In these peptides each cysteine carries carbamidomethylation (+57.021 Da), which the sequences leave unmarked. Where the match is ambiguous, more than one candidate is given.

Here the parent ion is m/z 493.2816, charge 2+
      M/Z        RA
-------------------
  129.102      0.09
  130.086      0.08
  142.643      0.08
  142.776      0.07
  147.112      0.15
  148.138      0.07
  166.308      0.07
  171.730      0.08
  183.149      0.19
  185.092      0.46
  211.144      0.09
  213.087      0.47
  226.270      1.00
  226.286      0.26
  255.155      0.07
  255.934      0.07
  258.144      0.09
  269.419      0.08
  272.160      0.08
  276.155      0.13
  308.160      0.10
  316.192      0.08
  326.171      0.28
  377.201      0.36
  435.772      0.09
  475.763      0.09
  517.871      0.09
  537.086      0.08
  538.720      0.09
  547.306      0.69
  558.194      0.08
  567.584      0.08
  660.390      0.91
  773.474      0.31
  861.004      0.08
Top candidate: DPILGITEK (99%)
Mods: none
Chemical formula: C44H76N10O15
Monoisotopic mass: 984.5492 Da
Precursor mass error: -0.5 ppm
Explained intensity: 65%
Bond coverage: 7 of 8
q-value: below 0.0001
Precursor neutral mass: 984.549 Da
Stretches of unproven order: G5-I6
Fragment assignments:
- 660.390: y6
- 547.306: y5
- 213.087: b2
- 185.092: a2
- 377.201: y3
- 773.474: y7
- 326.171: b3
- 183.149: int PI-CO
- 147.112: y1
- 276.155: y2
- 308.160: b3-H2O
- 129.102: y1-H2O
- 435.772: y8++
- 211.144: int PI
- 258.144: y2-H2O
- 130.086: y1-NH3
- 272.160: int GIT

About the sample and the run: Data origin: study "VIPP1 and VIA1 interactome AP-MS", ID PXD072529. Species listed for the study: Synechocystis sp. PCC 6803 and Chlamydomonas reinhardtii. Sample conditions: extract: co-immunoprecipitation eluate, in-gel trypsin digest. Digestion of the proteins employed trypsin. Ion dissociation was performed by HCD.